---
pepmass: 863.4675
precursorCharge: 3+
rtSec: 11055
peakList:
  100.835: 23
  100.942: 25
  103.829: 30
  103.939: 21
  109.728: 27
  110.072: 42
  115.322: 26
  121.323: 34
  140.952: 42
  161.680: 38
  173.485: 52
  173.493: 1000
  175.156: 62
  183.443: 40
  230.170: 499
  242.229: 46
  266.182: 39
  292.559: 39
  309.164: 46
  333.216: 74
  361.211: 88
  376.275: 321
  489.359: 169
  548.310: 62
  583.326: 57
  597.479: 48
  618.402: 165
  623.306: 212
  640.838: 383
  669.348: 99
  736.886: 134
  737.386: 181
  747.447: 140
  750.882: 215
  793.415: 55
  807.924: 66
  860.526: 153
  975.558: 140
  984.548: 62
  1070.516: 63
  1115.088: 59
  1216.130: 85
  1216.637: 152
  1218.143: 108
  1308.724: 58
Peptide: [TMT6plex]-MFDK[TMT6plex]NADGYIDLEELK[TMT6plex]
Assignment confidence: 99%
Other contenders: nothing close
PTMs: a TMT 6/10/11-plex tag on the N-terminus, a TMT 6/10/11-plex tag on K4 and a TMT 6/10/11-plex tag on K16
Formula: C108[13C]12H189N22[15N]3O35S
Calculated monoisotopic mass: 2587.3812 Da
Precursor mass error: -0.2 ppm
Intensity explained: 51%
Bonds covered: 12 of 15
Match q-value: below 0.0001
From protein: Troponin C, slow skeletal and cardiac muscles (TNNC1, P63317)
Taxon: Sus scrofa
Observed mass: 2587.381 Da
Order taken from the database: F2-D3, K4-A6
Fragment matches: 230.170 is whole tag, 333.216 is a1, 361.211 is b1, 376.275 is y1, 489.359 is y2, 583.326 is b6(2+), 618.402 is y3, 623.306 is b3, 640.838 is b7(2+), 669.348 is b8(2+), 747.447 is y4, 750.882 is b9(2+), 860.526 is y5, 975.558 is y6, 1308.724 is y9

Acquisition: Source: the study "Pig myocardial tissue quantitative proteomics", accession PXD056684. Material from Sus scrofa domesticus was analysed. Conditions of this sample: strain: Large White; material: myocardial tissue. The proteins underwent trypsin digestion. MS/MS on Orbitrap Fusion, fragmentation by HCD.